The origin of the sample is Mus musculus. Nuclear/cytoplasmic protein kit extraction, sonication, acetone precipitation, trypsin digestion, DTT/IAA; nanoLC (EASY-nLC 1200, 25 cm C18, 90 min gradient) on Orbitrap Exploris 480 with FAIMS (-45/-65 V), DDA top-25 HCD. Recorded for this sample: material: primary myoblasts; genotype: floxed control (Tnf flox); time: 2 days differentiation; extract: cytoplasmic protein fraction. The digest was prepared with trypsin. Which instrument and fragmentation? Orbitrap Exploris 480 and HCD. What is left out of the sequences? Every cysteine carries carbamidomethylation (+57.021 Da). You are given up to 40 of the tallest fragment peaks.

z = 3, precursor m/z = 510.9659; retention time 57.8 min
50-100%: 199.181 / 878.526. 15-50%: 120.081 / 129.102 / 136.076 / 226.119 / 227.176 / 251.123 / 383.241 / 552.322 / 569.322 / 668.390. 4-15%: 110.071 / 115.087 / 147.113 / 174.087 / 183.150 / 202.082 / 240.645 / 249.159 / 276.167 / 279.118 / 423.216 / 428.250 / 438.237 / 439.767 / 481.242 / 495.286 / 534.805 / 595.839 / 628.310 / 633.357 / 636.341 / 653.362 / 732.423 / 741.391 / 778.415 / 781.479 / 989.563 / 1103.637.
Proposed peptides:
1. LLNSPQPLVWHVK, 0.99
Modifications: none; Chemical formula: C73H115N19O17; Calculated mass: 1529.8718 Da; Precursor error: +2.6 ppm; Bond coverage: 9 of 12; Protein match: Transforming growth factor beta receptor type 3 (Tgfbr3, O88393); Order not shown by the fragments: P5-Q6, H11-V12
Peaks accounted for: 110.07 immonium H, 129.10 y1-H2O+, 147.11 y1+, 174.09 NS-CO internal, 199.18 a2+, 202.08 NS internal, 226.12 PQ internal, 227.18 b2+, 383.24 y3+, 423.22 VWH internal, 428.25 b4+, 439.77 y7++, 495.29 y8-NH3++, 552.32 y9++, 569.32 y4+, 595.84 y10++, 636.34 b6-NH3+, 653.36 b6+, 668.39 y5+, 732.42 PLVWHV internal, 781.48 y6+, 878.53 y7+, 989.56 y8-NH3+, 1103.64 y9+